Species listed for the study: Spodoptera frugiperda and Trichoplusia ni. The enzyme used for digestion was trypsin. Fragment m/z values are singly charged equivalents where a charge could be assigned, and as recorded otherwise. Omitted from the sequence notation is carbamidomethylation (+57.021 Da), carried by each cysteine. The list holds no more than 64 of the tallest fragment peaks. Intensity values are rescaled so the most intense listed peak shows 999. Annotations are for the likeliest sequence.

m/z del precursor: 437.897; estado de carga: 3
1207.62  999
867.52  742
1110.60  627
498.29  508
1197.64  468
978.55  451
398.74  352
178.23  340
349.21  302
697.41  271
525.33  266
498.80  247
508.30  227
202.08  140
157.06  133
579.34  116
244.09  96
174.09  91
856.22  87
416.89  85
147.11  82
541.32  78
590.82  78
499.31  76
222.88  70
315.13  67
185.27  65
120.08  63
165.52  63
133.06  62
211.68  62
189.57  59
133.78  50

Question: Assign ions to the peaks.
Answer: y4+ at 525.33, y6+ at 697.41, y6++ at 349.21, y7++ at 398.74, y8+ at 867.52, y9++ at 498.29, y10+ at 1110.60, y11+ at 1197.64, b2+ at 202.08, y4-NH3+ at 508.30, y5-NH3+ at 579.34, y9-NH3+ at 978.55, y11-NH3++ at 590.82, a2+ at 174.09, DQ internal at 244.09, DQA internal at 315.13

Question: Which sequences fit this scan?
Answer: NSDQAVTAPRPR
Reliability: 0.99
Next best: nothing close

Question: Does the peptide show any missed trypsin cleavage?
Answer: There are none.